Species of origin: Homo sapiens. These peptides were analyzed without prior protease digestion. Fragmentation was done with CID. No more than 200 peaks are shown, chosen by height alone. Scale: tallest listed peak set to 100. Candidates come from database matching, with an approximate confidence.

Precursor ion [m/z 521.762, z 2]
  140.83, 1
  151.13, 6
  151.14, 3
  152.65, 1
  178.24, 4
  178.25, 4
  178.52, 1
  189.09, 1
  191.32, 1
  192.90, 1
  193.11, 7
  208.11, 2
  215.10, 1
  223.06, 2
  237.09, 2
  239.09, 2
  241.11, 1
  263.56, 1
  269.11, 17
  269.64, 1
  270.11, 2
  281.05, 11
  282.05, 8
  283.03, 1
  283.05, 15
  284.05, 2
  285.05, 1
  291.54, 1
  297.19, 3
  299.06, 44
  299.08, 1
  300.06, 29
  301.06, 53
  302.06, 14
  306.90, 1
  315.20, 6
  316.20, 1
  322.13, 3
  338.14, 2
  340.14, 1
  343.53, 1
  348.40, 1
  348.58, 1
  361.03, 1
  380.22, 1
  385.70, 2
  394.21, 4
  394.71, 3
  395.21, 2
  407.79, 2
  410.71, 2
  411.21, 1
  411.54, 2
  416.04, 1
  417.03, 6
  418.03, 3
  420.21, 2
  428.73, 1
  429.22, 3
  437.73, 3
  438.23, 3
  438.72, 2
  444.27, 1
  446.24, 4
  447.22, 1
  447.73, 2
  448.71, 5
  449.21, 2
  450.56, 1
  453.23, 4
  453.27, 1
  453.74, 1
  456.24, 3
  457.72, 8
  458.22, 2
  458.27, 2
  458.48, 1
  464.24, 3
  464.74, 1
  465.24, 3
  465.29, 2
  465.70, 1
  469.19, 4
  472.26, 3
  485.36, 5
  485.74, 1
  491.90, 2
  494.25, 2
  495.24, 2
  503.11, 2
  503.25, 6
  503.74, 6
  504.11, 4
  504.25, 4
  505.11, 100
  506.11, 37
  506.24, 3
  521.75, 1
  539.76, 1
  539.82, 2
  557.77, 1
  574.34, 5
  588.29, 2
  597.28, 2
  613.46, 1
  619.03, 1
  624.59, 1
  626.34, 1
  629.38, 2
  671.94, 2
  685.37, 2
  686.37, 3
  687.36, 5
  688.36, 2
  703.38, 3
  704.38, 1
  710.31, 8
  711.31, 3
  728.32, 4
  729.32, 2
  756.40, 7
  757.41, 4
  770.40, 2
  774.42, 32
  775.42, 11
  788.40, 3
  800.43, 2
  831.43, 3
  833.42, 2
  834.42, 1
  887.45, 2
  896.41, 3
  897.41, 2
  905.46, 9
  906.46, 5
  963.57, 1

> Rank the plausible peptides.
HMAEKMPAK (99%)

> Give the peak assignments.
774.42: y7
269.11: b2
775.42: y7 isotope
905.46: y8
710.31: b6-H2O
756.40: y7-H2O
315.20: y3
448.71: b8++
906.46: y8 isotope
574.34: y5
469.19: b4
453.23: y8++
728.32: b6
757.41: y7-H2O isotope
446.24: y4
429.22: y4-NH3
322.13: b3-H2O
896.41: b8
703.38: y6
711.31: b6-H2O isotope
297.19: y3-H2O
887.45: y8-H2O
597.28: b5
449.21: b8++ isotope
685.37: y6-H2O
897.41: b8 isotope
729.32: b6 isotope
270.11: b2 isotope
340.14: b3
453.74: y8++ isotope
704.38: y6 isotope
316.20: y3 isotope
241.11: a2

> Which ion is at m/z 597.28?
m/z 597.28 is due to b5, that is, the first 5 residues (HMAEK), charge 1+.

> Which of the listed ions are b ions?
b2, b3, b4, b5, b6 and b8.